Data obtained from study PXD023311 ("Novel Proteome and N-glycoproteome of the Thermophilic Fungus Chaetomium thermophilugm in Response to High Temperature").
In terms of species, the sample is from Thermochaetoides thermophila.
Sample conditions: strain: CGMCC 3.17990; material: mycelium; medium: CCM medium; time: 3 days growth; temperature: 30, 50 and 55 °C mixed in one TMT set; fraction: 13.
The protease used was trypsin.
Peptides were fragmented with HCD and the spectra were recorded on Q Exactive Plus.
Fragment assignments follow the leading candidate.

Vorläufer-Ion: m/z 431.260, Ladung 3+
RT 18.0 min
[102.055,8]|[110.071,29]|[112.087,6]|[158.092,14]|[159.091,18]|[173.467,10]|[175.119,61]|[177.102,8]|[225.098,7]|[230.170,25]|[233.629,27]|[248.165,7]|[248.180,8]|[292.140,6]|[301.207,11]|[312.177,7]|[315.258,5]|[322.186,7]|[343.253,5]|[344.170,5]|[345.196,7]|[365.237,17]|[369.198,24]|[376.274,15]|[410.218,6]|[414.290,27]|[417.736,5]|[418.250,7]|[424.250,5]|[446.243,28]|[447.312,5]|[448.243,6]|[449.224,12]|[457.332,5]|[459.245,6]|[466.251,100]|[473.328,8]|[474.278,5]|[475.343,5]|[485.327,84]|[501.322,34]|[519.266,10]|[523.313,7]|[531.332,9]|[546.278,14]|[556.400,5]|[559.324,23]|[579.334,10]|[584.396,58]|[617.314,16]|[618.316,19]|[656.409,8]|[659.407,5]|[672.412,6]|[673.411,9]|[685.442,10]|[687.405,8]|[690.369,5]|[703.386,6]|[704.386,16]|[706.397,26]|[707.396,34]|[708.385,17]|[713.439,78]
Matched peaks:
mz,ion
102.055,E immonium
110.071,H immonium
112.087,R-NH3 immonium
158.092,y1-NH3
175.119,y1
230.170,whole tag
233.629,y4²⁺
292.140,int. PGH
301.207,b1
312.177,y2
369.198,y3
414.290,b2
448.243,y4-H2O
449.224,y4-NH3
457.332,a3
466.251,y4
485.327,b3
556.400,a4
579.334,y5
584.396,b4
685.442,a5
690.369,y6-H2O
713.439,b5
Peptide candidates:
1) (+229.16)-ALAVELPGHR	0.99
Mods: a TMT 6/10/11-plex tag on the N-terminus | Formula: C55[13C]4H99N16[15N]O15 | Theoretical neutral mass: 1290.7611 Da | Matched intensity: 57% | Bond coverage: 9 of 9 | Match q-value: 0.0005 | Observed mass: 1290.758 Da
Apparently also in the isolation window: (+229.16)-DTLLASHFR, charge 3, m/z 430.24; its peaks: y2 322.186, b2 446.243, y3 459.245, y4 546.278, b3 559.324, y5 617.314, b4 672.412